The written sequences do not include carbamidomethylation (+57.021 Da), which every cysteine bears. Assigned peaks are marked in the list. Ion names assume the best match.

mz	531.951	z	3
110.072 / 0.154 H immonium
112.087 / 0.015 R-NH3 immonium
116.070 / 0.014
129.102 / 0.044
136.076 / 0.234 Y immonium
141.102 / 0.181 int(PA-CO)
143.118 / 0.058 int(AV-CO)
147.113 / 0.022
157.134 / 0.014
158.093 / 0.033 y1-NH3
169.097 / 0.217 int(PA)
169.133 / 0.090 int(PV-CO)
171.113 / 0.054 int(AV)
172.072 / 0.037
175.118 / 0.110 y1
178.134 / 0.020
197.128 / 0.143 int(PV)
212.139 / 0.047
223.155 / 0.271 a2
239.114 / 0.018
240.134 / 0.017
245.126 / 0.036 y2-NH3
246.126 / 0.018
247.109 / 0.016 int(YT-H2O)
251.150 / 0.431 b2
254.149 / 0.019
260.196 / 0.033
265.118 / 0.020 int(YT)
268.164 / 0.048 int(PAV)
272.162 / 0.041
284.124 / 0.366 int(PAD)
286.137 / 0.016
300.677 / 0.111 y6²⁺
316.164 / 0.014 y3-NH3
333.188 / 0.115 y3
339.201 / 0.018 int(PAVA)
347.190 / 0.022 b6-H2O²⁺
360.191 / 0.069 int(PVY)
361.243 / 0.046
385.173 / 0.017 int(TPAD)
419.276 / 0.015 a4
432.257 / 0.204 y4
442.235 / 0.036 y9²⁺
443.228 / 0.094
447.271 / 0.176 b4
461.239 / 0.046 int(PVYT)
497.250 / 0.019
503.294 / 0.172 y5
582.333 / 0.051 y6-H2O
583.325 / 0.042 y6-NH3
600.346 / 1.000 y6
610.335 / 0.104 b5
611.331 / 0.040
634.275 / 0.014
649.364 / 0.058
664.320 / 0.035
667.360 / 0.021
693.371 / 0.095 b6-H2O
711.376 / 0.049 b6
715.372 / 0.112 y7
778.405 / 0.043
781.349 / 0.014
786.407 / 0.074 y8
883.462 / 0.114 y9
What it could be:
1. HLPVYTPADPAVASR, confident
PTMs: none
Molecular formula: C72H112N20O21
Calculated mass: 1592.8311 Da
Intensity explained: 87%
Protein match: Transketolase (NCU01328, F5HDV2)
Protein positions: 346-360
Organism: Neurospora crassa
Measured neutral mass: 1592.831 Da
Stretches of unproven order: H1-L2, P3-V4, A13-S14

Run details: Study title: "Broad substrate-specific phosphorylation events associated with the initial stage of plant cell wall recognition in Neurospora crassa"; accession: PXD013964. Source organism: Neurospora crassa. The protease here was trypsin. Instrument | Q Exactive.